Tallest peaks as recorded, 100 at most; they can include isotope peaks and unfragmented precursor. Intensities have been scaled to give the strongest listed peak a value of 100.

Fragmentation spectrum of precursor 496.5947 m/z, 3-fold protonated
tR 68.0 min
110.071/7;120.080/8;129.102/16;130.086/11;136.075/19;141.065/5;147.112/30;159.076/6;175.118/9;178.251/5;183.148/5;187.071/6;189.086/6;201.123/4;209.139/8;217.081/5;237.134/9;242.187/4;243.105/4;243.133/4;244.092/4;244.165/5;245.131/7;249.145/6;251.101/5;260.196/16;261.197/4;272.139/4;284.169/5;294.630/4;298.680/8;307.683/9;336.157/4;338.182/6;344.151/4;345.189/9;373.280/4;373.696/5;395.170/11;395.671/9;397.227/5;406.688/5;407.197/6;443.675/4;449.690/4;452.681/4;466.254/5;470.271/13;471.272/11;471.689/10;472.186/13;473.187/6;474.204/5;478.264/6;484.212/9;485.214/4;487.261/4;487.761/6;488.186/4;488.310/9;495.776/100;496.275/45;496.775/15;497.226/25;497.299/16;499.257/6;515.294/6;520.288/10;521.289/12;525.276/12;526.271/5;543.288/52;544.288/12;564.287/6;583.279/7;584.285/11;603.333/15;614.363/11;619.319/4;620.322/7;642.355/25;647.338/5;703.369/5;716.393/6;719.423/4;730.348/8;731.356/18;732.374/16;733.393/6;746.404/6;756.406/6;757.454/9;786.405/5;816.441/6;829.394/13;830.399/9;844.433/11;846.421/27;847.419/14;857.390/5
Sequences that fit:
1. STRPTVNEDDLLK (99%)
PTMs: none | Molecular formula: C62H106N18O24 | Monoisotopic mass: 1486.7627 Da | Mass error: -0.3 ppm | Backbone bonds with an ion: 10 of 12 | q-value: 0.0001 | Order not shown by the fragments: S1-T2, P4-T5
Peak labels:
y(1): 147.11
y(2): 260.20
y(3): 373.28
y(4): 488.31
y(5): 603.33
y(6): 732.37
y(7): 846.42
b(2): 189.09
b(3): 345.19
b(5): 543.29
b(6): 642.36
y(1)-H2O: 129.10
y(1)-NH3: 130.09
y(2)-H2O: 242.19
y(7)-NH3: 829.39
b(5)-H2O: 525.28
a(5): 515.29
a(6): 614.36
internal-EDDL: 473.19
y(2) iso1: 261.20
b(5) iso1: 544.29
y(7)-NH3 iso1: 830.40
y(7) iso1: 847.42

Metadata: Sample details: organism: Saccharomyces cerevisiae. Digestion of the proteins employed trypsin. Fragmentation method: HCD.